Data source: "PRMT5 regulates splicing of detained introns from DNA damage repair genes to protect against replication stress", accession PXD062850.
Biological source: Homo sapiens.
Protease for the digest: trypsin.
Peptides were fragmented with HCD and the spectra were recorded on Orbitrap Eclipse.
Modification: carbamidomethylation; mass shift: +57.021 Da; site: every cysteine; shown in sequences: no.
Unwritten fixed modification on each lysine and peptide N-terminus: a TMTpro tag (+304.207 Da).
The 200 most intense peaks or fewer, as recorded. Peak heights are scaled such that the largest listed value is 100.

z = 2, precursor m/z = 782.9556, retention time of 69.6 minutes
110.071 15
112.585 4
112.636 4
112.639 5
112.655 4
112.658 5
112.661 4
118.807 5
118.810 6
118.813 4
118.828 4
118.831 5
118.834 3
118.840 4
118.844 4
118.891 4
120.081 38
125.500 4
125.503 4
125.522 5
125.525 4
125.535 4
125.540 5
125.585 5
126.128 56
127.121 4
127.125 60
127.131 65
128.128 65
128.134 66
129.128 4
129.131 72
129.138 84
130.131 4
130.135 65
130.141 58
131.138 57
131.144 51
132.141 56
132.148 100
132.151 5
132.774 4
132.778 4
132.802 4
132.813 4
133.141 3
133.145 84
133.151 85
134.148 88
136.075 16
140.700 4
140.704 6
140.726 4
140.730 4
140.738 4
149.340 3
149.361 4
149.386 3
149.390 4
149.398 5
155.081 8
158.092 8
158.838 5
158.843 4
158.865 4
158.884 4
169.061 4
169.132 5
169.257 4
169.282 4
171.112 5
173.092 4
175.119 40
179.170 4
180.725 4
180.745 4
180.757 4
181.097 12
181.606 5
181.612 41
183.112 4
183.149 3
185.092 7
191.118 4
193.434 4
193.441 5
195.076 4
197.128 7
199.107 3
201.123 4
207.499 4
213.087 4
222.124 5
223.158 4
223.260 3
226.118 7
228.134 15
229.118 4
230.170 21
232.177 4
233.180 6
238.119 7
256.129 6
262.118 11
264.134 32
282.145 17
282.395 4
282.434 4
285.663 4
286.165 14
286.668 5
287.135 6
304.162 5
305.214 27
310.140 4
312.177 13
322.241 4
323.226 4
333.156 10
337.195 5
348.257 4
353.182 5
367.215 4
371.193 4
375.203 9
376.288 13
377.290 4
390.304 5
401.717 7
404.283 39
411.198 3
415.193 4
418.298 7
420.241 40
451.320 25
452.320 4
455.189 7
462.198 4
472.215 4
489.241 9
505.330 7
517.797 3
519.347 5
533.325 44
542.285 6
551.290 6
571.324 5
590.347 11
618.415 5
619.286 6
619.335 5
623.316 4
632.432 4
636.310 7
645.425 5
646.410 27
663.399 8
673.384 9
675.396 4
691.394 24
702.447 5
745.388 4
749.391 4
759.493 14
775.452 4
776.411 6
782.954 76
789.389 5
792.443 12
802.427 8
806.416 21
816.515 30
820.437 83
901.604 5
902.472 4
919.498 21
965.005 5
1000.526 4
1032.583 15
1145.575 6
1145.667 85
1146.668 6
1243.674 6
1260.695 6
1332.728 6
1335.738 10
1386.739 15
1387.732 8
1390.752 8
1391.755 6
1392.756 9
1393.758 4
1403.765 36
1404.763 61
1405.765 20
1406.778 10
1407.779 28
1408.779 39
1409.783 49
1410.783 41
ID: DLLIGIFGQER (prob. 99%)
PTMs: only the fixed ones
Chemical formula: C65[13C]7H118N16[15N]2O20
Share of listed intensity explained: 57%
Backbone bonds with an ion: 9 of 10
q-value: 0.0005
Protein: Nesprin-3 (SYNE3, Q6ZMZ3)
Position in protein: 504-514
Ions assigned:
m/z 132.148: reporter ion
m/z 134.148: reporter ion
m/z 133.151: reporter ion
m/z 1145.667: y10
m/z 129.138: reporter ion
m/z 133.145: reporter ion
m/z 782.954: precursor 2+
m/z 129.131: reporter ion
m/z 128.134: reporter ion
m/z 130.135: reporter ion
m/z 128.128: reporter ion
m/z 127.131: reporter ion
m/z 127.125: reporter ion
m/z 130.141: reporter ion
m/z 131.138: reporter ion
m/z 126.128: reporter ion
m/z 132.141: reporter ion
m/z 131.144: reporter ion
m/z 533.325: b2
m/z 420.241: b1
m/z 175.119: y1
m/z 120.081: imm. F
m/z 816.515: b5
m/z 305.214: tag ion
m/z 646.410: b3
m/z 919.498: y8
m/z 806.416: y7
m/z 1032.583: y9
m/z 759.493: b4
m/z 333.156: FGQ internal
m/z 375.203: y6 2+
m/z 489.241: y4
m/z 158.092: y1-NH3
m/z 505.330: a2
m/z 636.310: y5
m/z 619.286: y5-NH3
m/z 287.135: y2-NH3
m/z 1146.668: y10 13C
m/z 304.162: y2
m/z 132.151: reporter ion
m/z 789.389: y7-NH3
m/z 618.415: a3
m/z 462.198: FGQE internal
m/z 749.391: y6
m/z 902.472: y8-NH3
m/z 472.215: y4-NH3
m/z 129.128: reporter ion
m/z 415.193: y3-NH3
m/z 130.131: reporter ion
m/z 127.121: reporter ion
m/z 133.141: reporter ion